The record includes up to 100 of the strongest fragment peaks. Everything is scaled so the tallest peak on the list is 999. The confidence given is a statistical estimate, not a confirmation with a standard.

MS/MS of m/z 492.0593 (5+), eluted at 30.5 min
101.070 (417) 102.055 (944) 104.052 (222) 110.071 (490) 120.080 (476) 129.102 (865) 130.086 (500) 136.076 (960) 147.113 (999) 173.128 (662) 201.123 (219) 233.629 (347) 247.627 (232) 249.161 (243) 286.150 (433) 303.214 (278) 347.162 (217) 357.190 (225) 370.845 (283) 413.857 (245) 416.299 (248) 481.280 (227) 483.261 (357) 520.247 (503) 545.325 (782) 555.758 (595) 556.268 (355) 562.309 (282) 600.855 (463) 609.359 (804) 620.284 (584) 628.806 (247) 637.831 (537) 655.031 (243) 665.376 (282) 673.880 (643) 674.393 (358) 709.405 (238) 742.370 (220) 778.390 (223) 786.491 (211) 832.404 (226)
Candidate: REAHEREMAEQFRLEQIRK - 0.99
Modified residues: none
Theoretical neutral mass: 2455.2503 Da
Precursor mass error: +4.0 ppm
Explained intensity: 68%
Source protein: FAS-associated factor 1 (FAF1, Q9UNN5)
Residues: 526-544
Organism: Homo sapiens
Labelled peaks:
- 147.11: y1
- 303.21: y2
- 416.30: y3
- 786.49: y6
- 545.33: y8²⁺
- 609.36: y9²⁺
- 673.88: y10²⁺
- 709.41: y11²⁺
- 286.15: b2
- 357.19: b3
- 247.63: b4²⁺
- 520.25: b8²⁺
- 347.16: b8³⁺
- 555.76: b9²⁺
- 370.85: b9³⁺
- 620.28: b10²⁺
- 413.86: b10³⁺
- 129.10: y1-H2O
- 130.09: y1-NH3
- 600.86: y9-NH3²⁺
- 665.38: y10-NH3²⁺
- 101.07: imm Q
- 102.06: imm E
- 104.05: imm M
- 110.07: imm H
- 120.08: imm F

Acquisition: The material is from Homo sapiens. The peptides come from proteins digested with trypsin. Fragmentation used: HCD.